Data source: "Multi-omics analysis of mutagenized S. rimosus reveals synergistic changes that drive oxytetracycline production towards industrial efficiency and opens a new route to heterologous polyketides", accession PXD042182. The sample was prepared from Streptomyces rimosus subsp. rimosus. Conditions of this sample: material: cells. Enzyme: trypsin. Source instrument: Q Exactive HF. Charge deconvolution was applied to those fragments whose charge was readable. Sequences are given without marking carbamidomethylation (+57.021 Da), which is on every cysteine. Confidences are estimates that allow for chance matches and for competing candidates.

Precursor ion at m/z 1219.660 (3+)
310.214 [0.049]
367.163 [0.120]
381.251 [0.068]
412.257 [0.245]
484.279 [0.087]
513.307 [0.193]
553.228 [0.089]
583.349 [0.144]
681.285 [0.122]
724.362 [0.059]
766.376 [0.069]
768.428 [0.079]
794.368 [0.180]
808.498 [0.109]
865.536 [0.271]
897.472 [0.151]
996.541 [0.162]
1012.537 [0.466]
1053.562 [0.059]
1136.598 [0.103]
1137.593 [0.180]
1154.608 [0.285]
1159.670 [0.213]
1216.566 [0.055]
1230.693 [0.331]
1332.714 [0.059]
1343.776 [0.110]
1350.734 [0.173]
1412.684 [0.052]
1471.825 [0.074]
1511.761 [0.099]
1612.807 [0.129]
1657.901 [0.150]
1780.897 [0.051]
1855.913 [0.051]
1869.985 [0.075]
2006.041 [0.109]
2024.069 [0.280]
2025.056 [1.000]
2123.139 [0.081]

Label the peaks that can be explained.
310.214 internal-PVI
367.163 internal-PGPD
381.251 internal-PVIA
412.257 y4
484.279 b5
513.307 y5
553.228 internal-PGPDGE
583.349 b6
768.428 b8
808.498 y8
897.472 b9
996.541 b10
1012.537 y20^2
1053.562 b11
1136.598 b12-H2O
1137.593 b12-NH3
1154.608 b12
1230.693 y12
1332.714 b14-H2O
1343.776 y13
1350.734 b14
1471.825 y14
1657.901 y16
1869.985 y18
2006.041 y20-H2O
2024.069 y20
2123.139 y21

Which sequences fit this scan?
#1 AGIELVGQEVGTPVIAVPGPDGEQIAFFGPVVTPAPK (99%)

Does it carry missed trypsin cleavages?
No.

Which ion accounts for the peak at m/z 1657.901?
At m/z 1657.901 the ion is y16, which denotes the last 16 residues (GEQIAFFGPVVTPAPK), charge 1+.

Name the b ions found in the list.
b5, b6, b8, b9, b10, b11, b12 and b14.